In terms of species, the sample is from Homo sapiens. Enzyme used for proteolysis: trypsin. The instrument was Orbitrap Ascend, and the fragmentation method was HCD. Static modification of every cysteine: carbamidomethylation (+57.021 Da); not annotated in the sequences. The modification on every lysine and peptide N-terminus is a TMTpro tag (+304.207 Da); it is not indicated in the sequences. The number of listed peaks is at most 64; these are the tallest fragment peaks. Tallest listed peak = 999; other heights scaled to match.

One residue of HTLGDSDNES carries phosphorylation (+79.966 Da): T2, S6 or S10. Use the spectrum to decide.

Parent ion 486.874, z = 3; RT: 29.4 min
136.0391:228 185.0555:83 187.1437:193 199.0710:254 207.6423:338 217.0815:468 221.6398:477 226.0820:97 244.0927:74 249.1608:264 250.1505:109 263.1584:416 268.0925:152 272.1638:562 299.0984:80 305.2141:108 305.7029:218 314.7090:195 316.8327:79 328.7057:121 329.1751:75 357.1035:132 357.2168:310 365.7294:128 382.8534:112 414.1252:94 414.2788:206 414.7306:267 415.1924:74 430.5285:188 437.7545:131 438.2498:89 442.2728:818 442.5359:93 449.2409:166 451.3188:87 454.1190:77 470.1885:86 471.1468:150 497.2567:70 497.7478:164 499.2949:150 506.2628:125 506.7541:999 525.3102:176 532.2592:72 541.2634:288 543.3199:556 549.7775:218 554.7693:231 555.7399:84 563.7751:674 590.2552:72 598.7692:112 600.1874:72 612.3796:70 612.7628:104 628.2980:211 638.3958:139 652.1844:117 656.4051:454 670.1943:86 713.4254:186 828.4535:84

Agreement with b2(2+) at 272.1638, b2 at 543.3199 and b3 at 656.4051 is found for S6 but not for T2. What is seen for b7(2+) at 555.7399 and b8(2+) at 612.7628 fits S6 and does not fit S10. HTLGDS[Phospho]DNES, with S6 as the site.

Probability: 0.99
Peak annotations:
ion	m/z
b1 +H	442.27
b1(2+)	221.64
b2 +T	543.32
b2(2+)	272.16
b3 +L	656.41
b3(2+)	328.71
b4 +G	713.43
b4(2+)	357.22
b5 +D	828.45
b5(2+)	414.73
b7(2+) +S[Phospho]D	555.74
b8(2+) +N	612.76
y2-18	217.08
b2-18	525.31
b2-18(2+)	263.16
b3-18	638.40
b6-98(2+)	449.24
b7-98(2+)	506.75
b8-98(2+)	563.78
b9-98(2+)	628.30
a1	414.28
int. NE-18	226.08
int. NE	244.09
whole tag	305.21